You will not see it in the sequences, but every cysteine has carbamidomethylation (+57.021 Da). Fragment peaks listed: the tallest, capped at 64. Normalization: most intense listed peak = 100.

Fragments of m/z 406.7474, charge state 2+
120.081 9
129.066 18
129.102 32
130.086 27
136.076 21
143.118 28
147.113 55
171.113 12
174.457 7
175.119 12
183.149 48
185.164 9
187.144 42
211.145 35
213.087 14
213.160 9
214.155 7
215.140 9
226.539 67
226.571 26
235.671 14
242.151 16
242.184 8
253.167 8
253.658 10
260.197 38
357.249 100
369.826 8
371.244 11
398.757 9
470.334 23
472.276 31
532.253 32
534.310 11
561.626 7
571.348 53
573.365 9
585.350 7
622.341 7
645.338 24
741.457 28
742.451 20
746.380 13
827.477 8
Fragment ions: 147.113 = y1, 260.197 = y2, 357.249 = y3, 472.276 = y4, 571.348 = y5, 741.457 = y7, 129.066 = b2, 242.151 = b3, 129.102 = y1-H2O, 130.086 = y1-NH3, 242.184 = y2-H2O, 214.155 = a3
Top candidate: AGIVDPLK (confidence 0.99)
Modified residues: none
Formula: C37H65N9O11
Theoretical neutral mass: 811.4804 Da
Mass error: -0.1 ppm

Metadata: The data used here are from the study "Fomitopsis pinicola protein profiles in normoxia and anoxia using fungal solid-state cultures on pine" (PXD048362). Sample: Fomitopsis pinicola. Digest: trypsin. Mass spectrometer: Orbitrap Exploris 480.